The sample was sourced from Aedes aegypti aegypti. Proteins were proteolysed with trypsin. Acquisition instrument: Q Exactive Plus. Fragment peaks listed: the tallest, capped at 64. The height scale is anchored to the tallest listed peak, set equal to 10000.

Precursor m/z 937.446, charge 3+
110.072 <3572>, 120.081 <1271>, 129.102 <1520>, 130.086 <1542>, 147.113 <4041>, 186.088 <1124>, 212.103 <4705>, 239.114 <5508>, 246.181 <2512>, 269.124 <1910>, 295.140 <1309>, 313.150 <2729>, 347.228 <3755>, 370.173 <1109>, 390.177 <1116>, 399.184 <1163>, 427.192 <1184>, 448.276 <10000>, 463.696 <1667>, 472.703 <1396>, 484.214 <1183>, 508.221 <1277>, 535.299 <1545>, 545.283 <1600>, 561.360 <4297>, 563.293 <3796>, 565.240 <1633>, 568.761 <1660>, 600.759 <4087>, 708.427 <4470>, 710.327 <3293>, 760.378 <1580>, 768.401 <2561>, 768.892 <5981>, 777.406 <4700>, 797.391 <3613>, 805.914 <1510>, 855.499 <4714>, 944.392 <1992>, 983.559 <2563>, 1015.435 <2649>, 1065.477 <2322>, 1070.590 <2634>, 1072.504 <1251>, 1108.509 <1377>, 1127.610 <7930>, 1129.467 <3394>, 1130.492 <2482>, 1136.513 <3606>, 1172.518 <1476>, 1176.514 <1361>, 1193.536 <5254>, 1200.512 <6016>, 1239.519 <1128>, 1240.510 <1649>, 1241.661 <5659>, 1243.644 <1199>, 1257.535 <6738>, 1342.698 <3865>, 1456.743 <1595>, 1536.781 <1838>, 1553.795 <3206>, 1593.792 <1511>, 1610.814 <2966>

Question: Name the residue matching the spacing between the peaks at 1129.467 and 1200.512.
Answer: The match is alanine (A): gap 71.045, residue mass 71.037.

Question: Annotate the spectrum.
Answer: 110.07: Imm-H | 120.08: Imm-F | 129.10: y1-H2O+ | 130.09: y1-NH3+ | 147.11: y1+ | 186.09: AN internal | 212.10: PN internal | 239.11: b2+ | 246.18: y2+ | 269.12: GPN internal | 295.14: PNT-H2O internal | 313.15: PNT internal | 347.23: y3+ | 370.17: GPNT internal | 390.18: b8-H2O++ | 399.18: b8++ | 427.19: PNTN internal | 448.28: y4+ | 463.70: b9-H2O++ | 472.70: b9++ | 484.21: PNTNG internal | 508.22: b10++ | 535.30: a6+ | 545.28: b6-H2O+ | 561.36: y5+ | 563.29: b6+ | 565.24: b11++ | 600.76: b12++ | 708.43: y6+ | 710.33: b7+ | 768.40: y14-H2O++ | 768.89: y14-NH3++ | 777.41: y14++ | 797.39: y15-NH3++ | 805.91: y15++ | 855.50: y7+ | 944.39: b9+ | 983.56: y8+ | 1015.44: b10+ | 1065.48: b11-CH4SO+ | 1070.59: y9+ | 1127.61: y10+ | 1129.47: b11+ | 1136.51: b12-CH4SO+ | 1172.52: a12+ | 1193.54: b13-CH4SO+ | 1200.51: b12+ | 1239.52: b13-H2O+ | 1240.51: b13-NH3+ | 1241.66: y11+ | 1257.54: b13+ | 1342.70: y12+ | 1456.74: y13+ | 1536.78: y14-NH3+ | 1553.80: y14+ | 1593.79: y15-NH3+ | 1610.81: y15+

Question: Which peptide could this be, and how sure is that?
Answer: HTGPGIM(+15.99)SM(+15.99)ANAGPNTNGSQFFITTVK - 99%

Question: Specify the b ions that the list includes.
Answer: b2, b6, b7, b8, b9, b10, b11, b12 and b13.

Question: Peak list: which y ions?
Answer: y1, y2, y3, y4, y5, y6, y7, y8, y9, y10, y11, y12, y13, y14 and y15.

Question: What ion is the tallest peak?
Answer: The peak at m/z 448.276 is the ion y4+, which here means the last 4 residues (TTVK), charge 1+.